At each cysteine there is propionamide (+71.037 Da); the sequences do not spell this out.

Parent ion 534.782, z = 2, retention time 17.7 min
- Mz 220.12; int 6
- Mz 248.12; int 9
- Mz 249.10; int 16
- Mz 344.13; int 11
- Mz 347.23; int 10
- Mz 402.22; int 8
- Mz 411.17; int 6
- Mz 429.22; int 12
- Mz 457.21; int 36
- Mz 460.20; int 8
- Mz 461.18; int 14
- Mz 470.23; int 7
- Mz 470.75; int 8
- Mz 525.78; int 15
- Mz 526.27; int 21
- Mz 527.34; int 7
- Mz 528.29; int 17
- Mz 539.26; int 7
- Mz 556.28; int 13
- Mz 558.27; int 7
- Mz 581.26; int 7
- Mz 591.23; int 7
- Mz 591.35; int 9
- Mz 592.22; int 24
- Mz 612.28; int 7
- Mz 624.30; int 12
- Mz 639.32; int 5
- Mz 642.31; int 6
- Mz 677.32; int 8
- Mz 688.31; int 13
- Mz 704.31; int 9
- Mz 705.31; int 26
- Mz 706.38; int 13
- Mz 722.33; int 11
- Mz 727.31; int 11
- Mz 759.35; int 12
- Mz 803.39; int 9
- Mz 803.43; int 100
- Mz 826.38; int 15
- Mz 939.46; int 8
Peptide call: QHPDMLVTK - very strong
Modifications: none | Monoisotopic mass: 1067.5434 Da | Matched intensity: 69% | Backbone bonds with an ion: 5 of 8 | From protein: Band 4.1-like protein 1 (EPB41L1, Q9H4G0) | Location: 852-860 | Protein's organism: Homo sapiens | Observed mass: 1067.549 Da | Cleavage: one end was not made by the enzyme | Stretches of unproven order: M5-L6, V7-K9
Annotated peaks: 803.43 (y7) | 457.21 (int(PDML)) | 705.31 (b6-NH3) | 592.22 (b5-NH3) | 526.27 (precursor-NH3²⁺) | 249.10 (b2-NH3) | 525.78 (precursor-H2O²⁺) | 461.18 (b4-NH3) | 706.38 (y6) | 556.28 (int(PDMLV)) | 722.33 (b6) | 344.13 (int(PDM)) | 347.23 (y3) | 591.35 (y5) | 248.12 (b2-H2O) | 704.31 (b6-H2O) | 803.39 (b7-H2O) | 460.20 (b4-H2O) | 470.75 (y8²⁺) | 402.22 (y7²⁺) | 591.23 (b5-H2O)

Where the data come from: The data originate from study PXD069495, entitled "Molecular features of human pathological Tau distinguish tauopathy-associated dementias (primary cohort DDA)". Sample organism: Homo sapiens. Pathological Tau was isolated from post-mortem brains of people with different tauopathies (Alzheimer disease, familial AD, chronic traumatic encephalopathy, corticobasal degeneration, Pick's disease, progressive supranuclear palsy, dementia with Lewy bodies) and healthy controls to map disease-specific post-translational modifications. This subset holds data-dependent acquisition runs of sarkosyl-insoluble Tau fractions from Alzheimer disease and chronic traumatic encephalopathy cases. Recorded for this sample: material: cerebral cortex; clinical group: chronic traumatic encephalopathy; extract: sarkosyl-insoluble fraction. The protein sample was treated with trypsin for digestion. Data acquired on timsTOF Pro.